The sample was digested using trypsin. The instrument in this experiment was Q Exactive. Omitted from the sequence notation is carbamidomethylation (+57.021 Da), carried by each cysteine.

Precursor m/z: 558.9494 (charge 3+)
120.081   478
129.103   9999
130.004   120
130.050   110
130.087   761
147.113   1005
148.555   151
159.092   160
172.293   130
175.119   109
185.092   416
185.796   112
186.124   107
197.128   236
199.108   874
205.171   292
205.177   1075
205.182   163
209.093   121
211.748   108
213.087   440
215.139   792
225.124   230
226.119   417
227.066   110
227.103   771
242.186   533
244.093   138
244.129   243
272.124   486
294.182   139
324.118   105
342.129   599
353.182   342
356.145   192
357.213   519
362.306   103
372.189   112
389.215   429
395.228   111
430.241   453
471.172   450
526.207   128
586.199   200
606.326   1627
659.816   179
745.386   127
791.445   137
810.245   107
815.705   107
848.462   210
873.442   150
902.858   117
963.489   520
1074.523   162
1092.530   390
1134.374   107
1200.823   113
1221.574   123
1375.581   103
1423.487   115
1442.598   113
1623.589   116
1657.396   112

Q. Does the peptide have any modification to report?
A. None.

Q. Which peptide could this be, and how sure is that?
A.
1) IKDPEEDGGKPNTFK - 99%

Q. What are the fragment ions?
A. 129.103 y1-H2O, 606.326 y5, 147.113 y1, 130.087 y1-NH3, 342.129 DPE internal, 242.186 b2, 963.489 y9, 357.213 b3, 120.081 imm. F, 471.172 DPEE internal, 1092.530 y10, 848.462 y8, 356.145 PEE internal, 659.816 y12^2, 1074.523 y10-H2O, 294.182 y2, 791.445 y7, 1221.574 y11, 395.228 y3, 324.118 DPE-H2O internal

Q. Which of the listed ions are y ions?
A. y1, y2, y3, y5, y7, y8, y9, y10, y11 and y12.

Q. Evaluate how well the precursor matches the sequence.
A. A theoretical m/z of 558.9493 puts the error at +0.2 ppm.

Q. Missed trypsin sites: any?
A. The sequence shows 1: after K2.

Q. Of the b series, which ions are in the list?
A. b2 and b3.